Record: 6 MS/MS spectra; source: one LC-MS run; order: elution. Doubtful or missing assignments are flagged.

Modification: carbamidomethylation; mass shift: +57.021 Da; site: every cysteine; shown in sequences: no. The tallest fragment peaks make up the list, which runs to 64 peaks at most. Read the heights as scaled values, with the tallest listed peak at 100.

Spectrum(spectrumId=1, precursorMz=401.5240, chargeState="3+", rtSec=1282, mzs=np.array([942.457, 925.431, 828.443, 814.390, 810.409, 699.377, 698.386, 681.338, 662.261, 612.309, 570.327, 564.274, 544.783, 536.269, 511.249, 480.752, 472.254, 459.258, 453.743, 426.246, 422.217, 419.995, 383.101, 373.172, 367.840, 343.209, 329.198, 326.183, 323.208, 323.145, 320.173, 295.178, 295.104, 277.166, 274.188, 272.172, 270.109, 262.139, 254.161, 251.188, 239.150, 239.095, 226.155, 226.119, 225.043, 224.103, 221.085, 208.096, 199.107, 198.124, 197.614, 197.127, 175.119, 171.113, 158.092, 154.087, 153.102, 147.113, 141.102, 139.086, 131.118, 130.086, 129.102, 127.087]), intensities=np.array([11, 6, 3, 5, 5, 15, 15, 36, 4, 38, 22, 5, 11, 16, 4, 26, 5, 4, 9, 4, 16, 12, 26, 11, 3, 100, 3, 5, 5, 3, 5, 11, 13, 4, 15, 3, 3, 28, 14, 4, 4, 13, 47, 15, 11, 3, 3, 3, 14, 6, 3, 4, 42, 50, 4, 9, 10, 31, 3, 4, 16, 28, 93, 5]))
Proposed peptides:
#1 TPPKS[Phospho]PGDPAR (probable, 90%)
Chemical formula: C48H80N15O19P
Calculated mass: 1201.5493 Da
Measured neutral mass: 1201.550 Da
Matched peaks:
158.092 y(1)-NH3
171.113 a(2)
175.119 y(1)
199.107 b(2)
270.109 internal PGD
323.208 internal PPK
326.183 y(3)-NH3
343.209 y(3)
367.840 y(10)+++
373.172 b(7)++
453.743 y(9)-H3PO4++
612.309 y(6)
681.338 y(7)-H3PO4

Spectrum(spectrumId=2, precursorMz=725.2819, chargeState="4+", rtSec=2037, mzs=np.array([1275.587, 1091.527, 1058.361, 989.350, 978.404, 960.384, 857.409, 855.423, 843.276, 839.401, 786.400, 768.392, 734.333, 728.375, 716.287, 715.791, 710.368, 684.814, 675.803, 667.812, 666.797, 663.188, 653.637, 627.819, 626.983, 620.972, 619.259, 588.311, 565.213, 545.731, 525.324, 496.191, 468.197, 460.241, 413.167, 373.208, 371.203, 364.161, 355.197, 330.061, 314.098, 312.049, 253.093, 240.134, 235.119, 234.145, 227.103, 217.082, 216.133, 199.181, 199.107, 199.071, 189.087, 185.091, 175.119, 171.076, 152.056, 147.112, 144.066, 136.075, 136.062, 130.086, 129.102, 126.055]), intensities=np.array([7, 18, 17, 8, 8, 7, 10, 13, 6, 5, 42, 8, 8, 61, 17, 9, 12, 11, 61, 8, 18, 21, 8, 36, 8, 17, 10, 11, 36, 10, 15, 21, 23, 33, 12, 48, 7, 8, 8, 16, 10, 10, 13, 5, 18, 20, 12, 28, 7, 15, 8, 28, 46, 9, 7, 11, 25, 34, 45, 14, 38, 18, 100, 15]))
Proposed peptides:
#1 DTDSTGS[Phospho]PDRDGMQPS[Phospho]PHEPPYHSK (uncertain, 60%)
#2 DTDS[Phospho]TGSPDRDGMQPS[Phospho]PHEPPYHSK (outside chance, 10%)
#3 DTDS[Phospho]TGS[Phospho]PDRDGMQPSPHEPPYHSK (outside chance, 5%)
#4 DTDST[Phospho]GSPDRDGMQPS[Phospho]PHEPPYHSK (outside chance, 5%)
#5 none of these (outside chance, 20%)
The site of the modification is ambiguous.
Measured neutral mass: 2897.098 Da
Matched peaks, taking the likeliest candidate:
129.102 y(1)-H2O
130.086 y(1)-NH3
136.075 imm Y
147.112 y(1)
189.087 a(2)
199.071 b(2)-H2O
216.133 y(2)-H2O
217.082 b(2)
234.145 y(2)
314.098 b(3)-H2O
364.161 internal PHE
371.203 y(3)
710.368 y(6)-H2O
728.375 y(6)
839.401 y(7)-H2O
857.409 y(7)
1091.527 y(9)

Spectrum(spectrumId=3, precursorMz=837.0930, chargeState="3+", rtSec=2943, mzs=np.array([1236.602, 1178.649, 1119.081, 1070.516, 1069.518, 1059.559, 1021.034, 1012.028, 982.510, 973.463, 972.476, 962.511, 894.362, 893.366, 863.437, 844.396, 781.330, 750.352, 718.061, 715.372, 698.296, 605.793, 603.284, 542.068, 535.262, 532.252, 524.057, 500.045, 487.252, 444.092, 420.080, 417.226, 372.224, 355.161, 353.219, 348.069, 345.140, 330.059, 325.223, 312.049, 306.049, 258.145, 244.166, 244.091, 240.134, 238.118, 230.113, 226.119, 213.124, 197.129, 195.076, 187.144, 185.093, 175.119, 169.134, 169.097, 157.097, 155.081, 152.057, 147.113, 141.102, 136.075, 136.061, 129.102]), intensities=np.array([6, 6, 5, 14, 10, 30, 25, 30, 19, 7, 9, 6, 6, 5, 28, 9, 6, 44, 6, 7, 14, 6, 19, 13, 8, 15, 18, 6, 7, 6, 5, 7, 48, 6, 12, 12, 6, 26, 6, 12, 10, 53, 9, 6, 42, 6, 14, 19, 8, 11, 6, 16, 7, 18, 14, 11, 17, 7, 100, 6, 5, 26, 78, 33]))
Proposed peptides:
#1 GVTIPYRPKPSSS[Phospho]PVIFAGGQDR (favoured, 65%)
#2 GVTIPYRPKPSS[Phospho]SPVIFAGGQDR (outside chance, 20%)
#3 GVTIPYRPKPS[Phospho]SSPVIFAGGQDR (outside chance, 15%)
The site of the modification is ambiguous.
Measured neutral mass: 2508.257 Da
Matched peaks, taking the likeliest candidate:
129.102 a(2)
136.075 imm Y
157.097 b(2)
175.119 y(1)
238.118 y(4)++
240.134 b(3)-H2O
258.145 b(3)
353.219 b(4)-H2O
417.226 internal PYR
532.252 y(5)
603.284 y(6)
750.352 y(7)
863.437 y(8)
962.511 y(9)
1021.034 y(19)-H3PO4++
1059.559 y(10)
1119.081 b(22)-H3PO4++

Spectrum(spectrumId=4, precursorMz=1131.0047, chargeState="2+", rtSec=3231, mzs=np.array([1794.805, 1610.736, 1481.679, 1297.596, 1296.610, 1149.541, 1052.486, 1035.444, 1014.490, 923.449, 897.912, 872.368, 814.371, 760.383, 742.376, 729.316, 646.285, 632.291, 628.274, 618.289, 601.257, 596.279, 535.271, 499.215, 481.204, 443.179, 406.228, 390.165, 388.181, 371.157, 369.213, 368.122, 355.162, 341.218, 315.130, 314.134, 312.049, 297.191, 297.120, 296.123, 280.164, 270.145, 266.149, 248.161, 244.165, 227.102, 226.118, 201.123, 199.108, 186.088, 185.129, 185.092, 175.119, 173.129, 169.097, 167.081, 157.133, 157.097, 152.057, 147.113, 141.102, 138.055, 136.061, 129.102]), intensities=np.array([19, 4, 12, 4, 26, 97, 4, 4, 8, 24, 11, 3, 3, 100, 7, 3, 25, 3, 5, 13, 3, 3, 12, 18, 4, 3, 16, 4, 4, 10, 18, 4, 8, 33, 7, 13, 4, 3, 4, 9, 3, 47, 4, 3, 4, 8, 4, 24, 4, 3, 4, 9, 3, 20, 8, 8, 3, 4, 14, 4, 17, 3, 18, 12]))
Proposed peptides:
#1 TVS[Phospho]VPSEGQFPEYPQEGTTK (secure, 98%)
Chemical formula: C96H146N23O38P
Calculated mass: 2259.9937 Da
Measured neutral mass: 2259.995 Da
Matched peaks:
129.102 y(1)-H2O
147.113 y(1)
157.097 internal PS-CO
167.081 internal PS-H2O
173.129 a(2)
185.092 internal PS
186.088 internal GQ
199.108 internal PE-CO
201.123 b(2)
226.118 internal PQ
227.102 internal PE
248.161 y(2)
270.145 b(3)-H3PO4
296.123 internal PSE-H2O
297.120 internal EGQ-H2O
314.134 internal PSE
315.130 internal EGQ
355.162 internal PQE
368.122 b(3)
369.213 b(4)-H3PO4
371.157 internal PSEG
390.165 internal PEY
406.228 y(4)
499.215 internal PSEGQ
535.271 y(5)
646.285 internal PSEGQF
742.376 y(7)-H2O
760.383 y(7)
897.912 y(16)++
923.449 y(8)
1014.490 b(10)-H3PO4
1052.486 y(9)
1149.541 y(10)
1296.610 y(11)
1481.679 y(13)
1610.736 y(14)
1794.805 y(16)

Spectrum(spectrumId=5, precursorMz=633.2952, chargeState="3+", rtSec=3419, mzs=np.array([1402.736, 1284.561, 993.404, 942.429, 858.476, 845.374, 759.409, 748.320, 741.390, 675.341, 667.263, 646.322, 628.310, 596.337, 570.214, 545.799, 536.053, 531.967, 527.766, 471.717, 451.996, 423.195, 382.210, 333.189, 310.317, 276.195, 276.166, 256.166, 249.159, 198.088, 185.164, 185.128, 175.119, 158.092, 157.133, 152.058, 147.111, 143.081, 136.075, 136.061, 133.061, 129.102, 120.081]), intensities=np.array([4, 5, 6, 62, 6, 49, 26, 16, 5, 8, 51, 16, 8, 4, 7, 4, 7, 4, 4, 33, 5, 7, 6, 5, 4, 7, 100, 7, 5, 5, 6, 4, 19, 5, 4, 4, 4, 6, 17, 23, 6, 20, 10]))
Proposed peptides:
#1 YLTAS[Phospho]QLVPPDNQDTR (favoured, 65%)
#2 YLT[Phospho]ASQLVPPDNQDTR (outside chance, 25%)
The site of the modification is ambiguous.
Measured neutral mass: 1896.864 Da
Matched peaks, taking the likeliest candidate:
136.075 imm Y
158.092 y(1)-NH3
175.119 y(1)
249.159 a(2)
276.166 y(2)
423.195 y(7)++
471.717 y(8)++
570.214 internal PDNQD
646.322 b(6)-H3PO4
667.263 internal PPDNQD
748.320 y(6)
759.409 b(7)-H3PO4
845.374 y(7)
858.476 b(8)-H3PO4
942.429 y(8)

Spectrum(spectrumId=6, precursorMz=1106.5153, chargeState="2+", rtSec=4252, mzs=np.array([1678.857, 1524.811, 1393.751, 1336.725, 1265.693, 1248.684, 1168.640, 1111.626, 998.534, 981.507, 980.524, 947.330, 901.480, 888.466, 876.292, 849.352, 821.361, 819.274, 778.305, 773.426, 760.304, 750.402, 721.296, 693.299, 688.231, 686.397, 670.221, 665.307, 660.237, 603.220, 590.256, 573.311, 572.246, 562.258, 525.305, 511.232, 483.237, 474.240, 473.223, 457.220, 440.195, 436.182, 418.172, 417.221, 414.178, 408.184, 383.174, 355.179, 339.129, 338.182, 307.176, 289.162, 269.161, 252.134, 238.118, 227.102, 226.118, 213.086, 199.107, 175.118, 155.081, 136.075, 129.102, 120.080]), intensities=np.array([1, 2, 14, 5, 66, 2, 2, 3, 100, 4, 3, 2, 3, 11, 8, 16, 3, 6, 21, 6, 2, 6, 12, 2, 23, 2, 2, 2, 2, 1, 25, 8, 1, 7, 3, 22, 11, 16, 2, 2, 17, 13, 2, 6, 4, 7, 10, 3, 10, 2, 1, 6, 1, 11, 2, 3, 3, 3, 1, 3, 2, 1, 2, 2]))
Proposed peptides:
#1 [Gln->pyro-Glu]-QSGT[Phospho]PPGMGAPGIPGASIVGGAGGR (probable, 90%)
#2 [Gln->pyro-Glu]-QS[Phospho]GTPPGMGAPGIPGASIVGGAGGR (outside chance, 5%)
The site of the modification is ambiguous.
Chemical formula: C90H147N28O33PS
Calculated mass: 2211.0144 Da
Measured neutral mass: 2211.016 Da
Matched peaks, taking the likeliest candidate:
155.081 internal PG
175.118 y(1)
226.118 internal GAP
252.134 internal PPG
289.162 y(3)
339.129 b(4)-H3PO4
383.174 internal PPGM
414.178 internal PGMGA
417.221 y(5)
436.182 b(5)-H3PO4
440.195 internal PPGMG
457.220 y(6)-NH3
474.240 y(6)
511.232 internal PPGMGA
525.305 internal PGASIV
573.311 y(7)
590.256 b(7)-H3PO4
660.237 a(7)
670.221 b(7)-H2O
686.397 y(8)
688.231 b(7)
721.296 b(8)-H3PO4
773.426 y(9)
819.274 b(8)
849.352 b(10)-H3PO4
876.292 b(9)
888.466 y(21)++
901.480 y(11)
947.330 b(10)
980.524 y(12)-H2O
981.507 y(12)-NH3
998.534 y(12)
1111.626 y(13)
1168.640 y(14)
1265.693 y(15)
1336.725 y(16)
1393.751 y(17)
1524.811 y(18)
1678.857 y(20)

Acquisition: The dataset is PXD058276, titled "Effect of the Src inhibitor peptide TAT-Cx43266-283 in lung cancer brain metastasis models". Species of origin: Mus musculus. The study tests whether the Src inhibitor peptide TAT-Cx43266-283 acts against lung cancer brain metastasis, using cancer stem cells from the murine LLC lung cancer line in vitro and as intracranial implants in immunocompetent mice. Phosphoproteomics of cells or brain tumour tissue was used to find signalling pathways changed by the peptide. Lysis in 8 M urea/HEPES with phosphatase inhibitors, reduction with DTT, alkylation with iodoacetamide, immobilized trypsin digestion, AssayMAP Bravo desalting and TiO2 phosphopeptide enrichment; LC-MS/MS on a Q Exactive. Proteolytic enzyme: trypsin. Acquired on Q Exactive.